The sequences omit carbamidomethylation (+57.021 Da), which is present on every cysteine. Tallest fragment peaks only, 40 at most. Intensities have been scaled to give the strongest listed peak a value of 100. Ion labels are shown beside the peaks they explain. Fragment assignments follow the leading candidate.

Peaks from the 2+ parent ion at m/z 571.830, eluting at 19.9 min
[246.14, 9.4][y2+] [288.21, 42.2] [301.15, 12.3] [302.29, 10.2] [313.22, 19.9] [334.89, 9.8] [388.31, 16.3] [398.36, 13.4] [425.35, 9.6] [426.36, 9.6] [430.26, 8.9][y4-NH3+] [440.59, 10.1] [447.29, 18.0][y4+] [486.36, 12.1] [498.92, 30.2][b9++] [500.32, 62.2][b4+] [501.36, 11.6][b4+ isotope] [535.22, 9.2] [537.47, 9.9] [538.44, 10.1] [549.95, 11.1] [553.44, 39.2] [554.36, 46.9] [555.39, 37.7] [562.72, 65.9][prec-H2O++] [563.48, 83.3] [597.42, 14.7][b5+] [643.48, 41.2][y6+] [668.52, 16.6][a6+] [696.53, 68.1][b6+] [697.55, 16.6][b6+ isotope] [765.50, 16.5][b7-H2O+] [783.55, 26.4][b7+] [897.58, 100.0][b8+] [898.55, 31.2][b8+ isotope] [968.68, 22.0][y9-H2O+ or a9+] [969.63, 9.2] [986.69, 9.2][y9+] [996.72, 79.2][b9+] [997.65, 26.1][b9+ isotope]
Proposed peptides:
1. RLTEPVSNVK (99%)
Chemical formula: C49H87N15O16
Theoretical neutral mass: 1141.6455 Da
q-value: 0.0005
Measured neutral mass: 1141.645 Da
Cleavage: one end was not made by the enzyme

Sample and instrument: Derived from Bacillus subtilis subsp. subtilis str. 168. Sample details: strain: 168 trp+; material: cells; extract: trypsin digest; method: LTQ Orbitrap Elite, CID. enzyme=trypsin. For these spectra the fragmentation method was CID. Fragment tolerance: 0.5 m/z.